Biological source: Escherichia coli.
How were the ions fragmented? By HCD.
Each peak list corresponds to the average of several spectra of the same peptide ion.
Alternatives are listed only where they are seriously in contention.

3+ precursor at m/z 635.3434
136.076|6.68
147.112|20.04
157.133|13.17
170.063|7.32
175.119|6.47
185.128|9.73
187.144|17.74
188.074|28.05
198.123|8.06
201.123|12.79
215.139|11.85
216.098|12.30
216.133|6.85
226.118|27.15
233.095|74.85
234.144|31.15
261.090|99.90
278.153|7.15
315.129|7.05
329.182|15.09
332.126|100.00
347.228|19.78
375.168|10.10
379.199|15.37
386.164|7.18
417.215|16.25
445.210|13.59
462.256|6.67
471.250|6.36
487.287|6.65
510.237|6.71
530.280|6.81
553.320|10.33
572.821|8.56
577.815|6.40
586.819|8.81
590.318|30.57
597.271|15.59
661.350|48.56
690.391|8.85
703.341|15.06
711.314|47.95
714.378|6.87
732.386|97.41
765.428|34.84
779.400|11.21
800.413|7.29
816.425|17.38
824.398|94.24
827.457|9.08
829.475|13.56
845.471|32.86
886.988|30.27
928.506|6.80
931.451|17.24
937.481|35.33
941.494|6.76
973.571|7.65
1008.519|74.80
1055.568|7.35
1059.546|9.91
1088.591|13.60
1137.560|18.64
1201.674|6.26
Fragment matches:
y1: 147.112
y2: 234.144
y3: 347.228
y4: 462.256
y6: 590.318
y7: 661.350
y8: 732.386
y9: 845.471
y10: 973.571
y10²⁺: 487.287
y11: 1088.591
y12: 1201.674
y15²⁺: 765.428
y16²⁺: 829.475
y16³⁺: 553.320
y17²⁺: 886.988
b3: 375.168
b6: 703.341
b7: 816.425
b8: 931.451
b9: 1059.546
b9²⁺: 530.280
b10²⁺: 586.819
b15²⁺: 779.400
y2-H2O: 216.133
y8-H2O: 714.378
y9-H2O: 827.457
b10-H2O²⁺: 577.815
int AGAD: 315.129
int SQL: 329.182
Candidate peptides:
  MN[Deamidated]KSQLIDKIAAGADISK | 0.99
Mods: deamidation on N2; Elemental formula: C81H142N22O28S; Theoretical neutral mass: 1903.0085 Da; Explained intensity: 40%; Backbone bonds with an ion: 14 of 17; Protein match: DNA-binding protein HU-beta (hupB, P0ACF4); Position in protein: 1-18